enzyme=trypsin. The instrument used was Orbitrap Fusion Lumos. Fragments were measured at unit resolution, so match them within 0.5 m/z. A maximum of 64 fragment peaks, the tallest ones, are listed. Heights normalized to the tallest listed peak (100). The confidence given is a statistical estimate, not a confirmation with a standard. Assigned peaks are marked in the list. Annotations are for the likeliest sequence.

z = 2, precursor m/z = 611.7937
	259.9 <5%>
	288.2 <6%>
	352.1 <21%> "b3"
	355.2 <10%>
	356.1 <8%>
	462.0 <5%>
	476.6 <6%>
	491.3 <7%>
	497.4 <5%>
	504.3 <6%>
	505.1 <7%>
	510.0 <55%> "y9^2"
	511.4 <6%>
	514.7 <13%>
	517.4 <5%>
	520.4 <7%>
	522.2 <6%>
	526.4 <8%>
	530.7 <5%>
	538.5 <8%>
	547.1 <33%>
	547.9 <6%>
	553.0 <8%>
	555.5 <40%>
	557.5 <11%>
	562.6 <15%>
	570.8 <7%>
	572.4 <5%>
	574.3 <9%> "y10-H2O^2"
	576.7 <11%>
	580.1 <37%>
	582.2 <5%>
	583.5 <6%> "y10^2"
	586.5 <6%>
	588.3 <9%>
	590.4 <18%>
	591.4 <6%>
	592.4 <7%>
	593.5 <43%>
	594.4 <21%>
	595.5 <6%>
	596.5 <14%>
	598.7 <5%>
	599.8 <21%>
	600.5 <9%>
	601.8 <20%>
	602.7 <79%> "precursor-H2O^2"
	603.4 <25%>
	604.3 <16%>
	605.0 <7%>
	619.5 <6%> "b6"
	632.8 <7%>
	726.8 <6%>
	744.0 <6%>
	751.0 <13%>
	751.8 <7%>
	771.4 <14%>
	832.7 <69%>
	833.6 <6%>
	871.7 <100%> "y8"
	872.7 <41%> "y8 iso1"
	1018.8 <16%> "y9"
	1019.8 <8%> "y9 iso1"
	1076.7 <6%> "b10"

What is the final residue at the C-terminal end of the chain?
It is lysine (K).

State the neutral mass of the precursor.
Subtract 1.00728 from the m/z and multiply the result by 2: 1221.573 Da.

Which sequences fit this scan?
GM[+15.9949]M[+15.9949]PGIQDTLK
Confidence: 0.98
Competing matches: none